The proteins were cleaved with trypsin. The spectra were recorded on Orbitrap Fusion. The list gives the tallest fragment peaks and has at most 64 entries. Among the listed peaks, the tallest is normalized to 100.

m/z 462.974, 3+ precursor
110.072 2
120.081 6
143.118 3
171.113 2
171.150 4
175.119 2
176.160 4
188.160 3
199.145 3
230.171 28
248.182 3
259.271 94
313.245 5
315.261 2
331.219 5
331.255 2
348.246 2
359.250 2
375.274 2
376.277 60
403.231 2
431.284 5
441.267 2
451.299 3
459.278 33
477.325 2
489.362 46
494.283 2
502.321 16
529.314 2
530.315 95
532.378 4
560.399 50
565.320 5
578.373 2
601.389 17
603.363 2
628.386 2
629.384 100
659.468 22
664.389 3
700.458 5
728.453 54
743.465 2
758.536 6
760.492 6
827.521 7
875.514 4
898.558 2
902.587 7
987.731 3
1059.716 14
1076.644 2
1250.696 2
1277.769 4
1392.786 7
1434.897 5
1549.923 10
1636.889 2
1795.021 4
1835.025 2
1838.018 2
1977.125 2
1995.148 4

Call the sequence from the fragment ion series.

The precursor, m/z 462.974 with charge state 3+, has neutral mass 1385.900 Da.

From a start of water plus a proton (19.018), the y ions read from the C-terminal end:
y1 376.277: +357.259 = K(+229.16)
y2 489.362: +113.085 = L/I
y3 560.399: +71.037 = A
y4 659.468: +99.069 = V
y5 758.536: +99.068 = V
The gap from the last y ion to the whole peptide (MH+) is 628.37, which corresponds to an unassigned stretch

The b series goes from the N-terminus, and its starting value is a proton (1.007):
b1 331.219: +330.212 = T with the terminal +229.16
b2 459.278: +128.059 = Q
b3 530.315: +71.037 = A
b4 629.384: +99.069 = V
b5 728.453: +99.069 = V
b6 827.521: +99.068 = V
b7 898.558: +71.037 = A
What is left from the last b ion to MH+ less water: 470.34 = possibly K(+229.16) + L/I

Sequence matched: (tmt)-TQAVVVAIK(tmt) (theoretical mass 1385.901 Da). The masses do not tell L from I, so that choice is not read from the ladders.

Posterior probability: 99%
Marked peaks: 629.384 (b(4)); 530.315 (b(3)); 376.277 (y(1)); 728.453 (b(5)); 560.399 (y(3)); 489.362 (y(2)); 459.278 (b(2)); 230.171 (whole tag); 659.468 (y(4)); 601.389 (a(4)); 502.321 (a(3)); 827.521 (b(6)); 758.536 (y(5)); 331.219 (b(1)); 700.458 (a(5)); 431.284 (a(2)); 171.150 (int(VV-CO)); 143.118 (int(AV-CO)); 199.145 (int(VV)); 898.558 (b(7)); 171.113 (int(AV)); 441.267 (b(2)-H2O); 359.250 (y(1)-NH3)